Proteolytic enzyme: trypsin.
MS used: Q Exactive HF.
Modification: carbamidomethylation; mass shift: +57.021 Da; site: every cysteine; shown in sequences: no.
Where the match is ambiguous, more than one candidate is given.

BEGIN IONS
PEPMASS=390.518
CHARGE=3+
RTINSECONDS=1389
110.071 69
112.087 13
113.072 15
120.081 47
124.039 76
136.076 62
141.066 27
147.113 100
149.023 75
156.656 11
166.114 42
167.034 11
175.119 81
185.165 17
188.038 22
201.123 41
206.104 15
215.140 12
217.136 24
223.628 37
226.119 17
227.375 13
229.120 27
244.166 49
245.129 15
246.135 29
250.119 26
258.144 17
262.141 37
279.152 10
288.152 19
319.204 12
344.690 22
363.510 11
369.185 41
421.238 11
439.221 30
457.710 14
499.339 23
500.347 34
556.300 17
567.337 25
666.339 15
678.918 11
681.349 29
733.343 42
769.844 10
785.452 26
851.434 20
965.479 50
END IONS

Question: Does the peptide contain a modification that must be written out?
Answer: Yes, the peptide is modified: oxidation on M2.

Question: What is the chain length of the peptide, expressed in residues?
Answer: Its length is 9 residues.

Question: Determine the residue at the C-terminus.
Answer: Arginine [R].

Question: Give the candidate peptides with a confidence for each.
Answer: GM[+15.9949]NYLEDRR 0.99

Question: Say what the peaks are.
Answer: 175.119 = y(1), 166.114 = y(2)^2, 223.628 = y(3)^2, 288.152 = y(4)^2, 344.690 = y(5)^2, 851.434 = y(6), 965.479 = y(7), 141.066 = b(2)-CH4SO, 369.185 = precursor-CH4SO^3, 112.087 = immonium R-NH3, 136.076 = immonium Y

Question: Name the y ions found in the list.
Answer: y1, y2, y3, y4, y5, y6 and y7.

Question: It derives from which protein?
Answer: Epidermal growth factor receptor (EGFR, P00533), residues 824 to 832.

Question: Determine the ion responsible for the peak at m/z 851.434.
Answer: You are looking at y(6) at m/z 851.434, which corresponds to the last 6 residues (YLEDRR), charge 1+.